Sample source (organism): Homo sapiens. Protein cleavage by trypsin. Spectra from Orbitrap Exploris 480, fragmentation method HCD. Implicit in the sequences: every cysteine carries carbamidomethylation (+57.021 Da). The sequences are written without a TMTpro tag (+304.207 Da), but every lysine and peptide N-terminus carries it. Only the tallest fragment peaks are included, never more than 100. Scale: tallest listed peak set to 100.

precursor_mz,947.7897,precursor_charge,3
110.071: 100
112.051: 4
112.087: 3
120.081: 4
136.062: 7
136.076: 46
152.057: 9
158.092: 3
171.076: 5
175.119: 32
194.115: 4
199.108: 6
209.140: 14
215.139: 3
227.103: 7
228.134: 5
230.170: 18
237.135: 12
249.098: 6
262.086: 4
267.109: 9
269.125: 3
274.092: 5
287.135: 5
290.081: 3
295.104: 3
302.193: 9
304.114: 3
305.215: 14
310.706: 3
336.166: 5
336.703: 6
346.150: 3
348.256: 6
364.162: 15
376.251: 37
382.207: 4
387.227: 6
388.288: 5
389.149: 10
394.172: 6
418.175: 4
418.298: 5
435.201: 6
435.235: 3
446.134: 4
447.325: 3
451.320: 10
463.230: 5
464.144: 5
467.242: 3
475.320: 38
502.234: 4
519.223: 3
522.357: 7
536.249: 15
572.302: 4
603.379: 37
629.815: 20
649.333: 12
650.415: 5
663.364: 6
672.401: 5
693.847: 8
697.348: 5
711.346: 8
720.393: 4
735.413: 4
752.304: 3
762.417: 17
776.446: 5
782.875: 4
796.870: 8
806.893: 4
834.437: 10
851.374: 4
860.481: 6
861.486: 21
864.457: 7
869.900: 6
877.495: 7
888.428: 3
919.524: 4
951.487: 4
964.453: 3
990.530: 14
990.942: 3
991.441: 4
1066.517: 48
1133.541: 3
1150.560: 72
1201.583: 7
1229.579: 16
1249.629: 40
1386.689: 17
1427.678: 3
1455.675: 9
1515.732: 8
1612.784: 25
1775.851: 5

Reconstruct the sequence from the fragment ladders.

The precursor m/z of 947.7897 at charge 3+ translates to a neutral mass of 2840.347 Da.

y series, C-terminal residue first, counted from water plus a proton (19.018):
y1 175.119: +156.101 = R
y3 435.201: +260.082 = tentatively E + M, order unknown
y4 536.249: +101.048 = T
y5 649.333: +113.084 = L/I
y6 762.417: +113.084 = L/I
y7 861.486: +99.069 = V
y8 990.530: +129.044 = E
y9 1150.560: +160.030 = C(+57.02)
y10 1249.629: +99.069 = V
y11 1386.689: +137.060 = H
y12 1515.732: +129.043 = E
y13 1612.784: +97.052 = P
y14 1775.851: +163.067 = Y
Taking the last y ion from MH+ leaves 1065.50 = a gap that this step does not resolve

b ladder (N-terminus first), start = proton (1.007):
b1 376.251: +375.244 = A with the terminal +304.21
b2 475.320: +99.069 = V
b3 603.379: +128.059 = Q
b5 864.457: +261.078 = tentatively C(+57.02) + T, or M(+15.99) + N, order unknown
b6 951.487: +87.030 = S
b7 1066.517: +115.030 = D
b8 1229.579: +163.062 = Y
b10 1455.675: +226.096 = tentatively E + P, order unknown

Putting the steps together: AVQ[261.078]SDYPEHVCEVLLT[260.082]R. This is not a full sequence. Any L could be I.

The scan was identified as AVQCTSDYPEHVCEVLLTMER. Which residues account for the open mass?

The gap of 261.078 is C(+57.02)T, calculated 261.078.
The gap of 260.082 is ME, calculated 260.083.
Total: 2840.347 Da calculated, 2840.347 Da from the precursor.

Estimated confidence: very strong
Peak labels: y1 +R (175.12) | y3 +ME (435.20) | y4 +T (536.25) | y5 +L (649.33) | y6 +L (762.42) | y7 +V (861.49) | y8 +E (990.53) | y9 +C (1150.56) | y10 +V (1249.63) | y11 +H (1386.69) | y11 2+ (693.85) | y12 +E (1515.73) | y13 +P (1612.78) | y13 2+ (806.89) | y14 +Y (1775.85) | y14 2+ (888.43) | b1 +A (376.25) | b2 +V (475.32) | b3 +Q (603.38) | b5 +CT (864.46) | b6 +S (951.49) | b7 +D (1066.52) | b8 +Y (1229.58) | b10 +PE (1455.68) | b11 2+ +H (796.87) | b14 2+ +VCE (990.94) | y1-NH3 (158.09) | y2-NH3 (287.14) | y3-NH3 (418.18) | y4-NH3 (519.22) | y9-NH3 (1133.54) | a1 (348.26) | a2 (447.33) | a8 (1201.58) | a10 (1427.68) | internal-PE-CO (199.11) | internal-HV-CO (209.14) | internal-LT (215.14) | internal-PE (227.10) | internal-VQ (228.13) | internal-HV (237.14) | internal-EH-H2O (249.10) | internal-CT (262.09) | internal-EH (267.11) | internal-CE (290.08) | internal-TSD (304.11) | internal-PEH-H2O (346.15) | internal-PEH (364.16) | internal-VCE (389.15) | internal-PEHV (463.23) | internal-CTSD (464.14) | internal-CEVL (502.23) | internal-PEHVCE (752.30) | imm. H (110.07) | imm. R-NH3 (112.09) | imm. Y (136.08) | tag ion (305.22) | b14 2+ isotope (991.44)